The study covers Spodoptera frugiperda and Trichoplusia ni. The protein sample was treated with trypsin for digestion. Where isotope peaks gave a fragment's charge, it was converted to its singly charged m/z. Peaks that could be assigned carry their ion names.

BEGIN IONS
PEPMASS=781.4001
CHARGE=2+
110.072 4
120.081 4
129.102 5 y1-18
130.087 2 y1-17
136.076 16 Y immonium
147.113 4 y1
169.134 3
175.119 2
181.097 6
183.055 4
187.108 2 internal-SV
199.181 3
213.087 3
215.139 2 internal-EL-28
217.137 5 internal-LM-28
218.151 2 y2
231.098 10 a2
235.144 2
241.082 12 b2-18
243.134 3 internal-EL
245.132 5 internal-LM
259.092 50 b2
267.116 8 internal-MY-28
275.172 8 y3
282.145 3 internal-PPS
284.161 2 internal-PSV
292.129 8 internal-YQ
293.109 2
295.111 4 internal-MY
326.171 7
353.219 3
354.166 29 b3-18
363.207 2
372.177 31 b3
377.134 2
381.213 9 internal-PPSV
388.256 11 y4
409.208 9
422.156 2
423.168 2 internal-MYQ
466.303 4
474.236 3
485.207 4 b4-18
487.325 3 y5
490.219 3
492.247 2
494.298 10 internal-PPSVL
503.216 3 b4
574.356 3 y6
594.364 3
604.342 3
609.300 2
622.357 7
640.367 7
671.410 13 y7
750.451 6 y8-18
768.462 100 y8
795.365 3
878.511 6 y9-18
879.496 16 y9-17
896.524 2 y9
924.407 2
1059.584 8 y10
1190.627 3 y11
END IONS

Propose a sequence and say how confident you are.
EELMYQPPSVLGAK (0.99)

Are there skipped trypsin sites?
No site was missed.

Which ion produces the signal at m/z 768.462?
The ion observed at m/z 768.462 is y8. It represents the last 8 residues (PPSVLGAK), charge 1+.

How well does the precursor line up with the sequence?
Theoretical m/z 781.4002; mass error -0.1 ppm.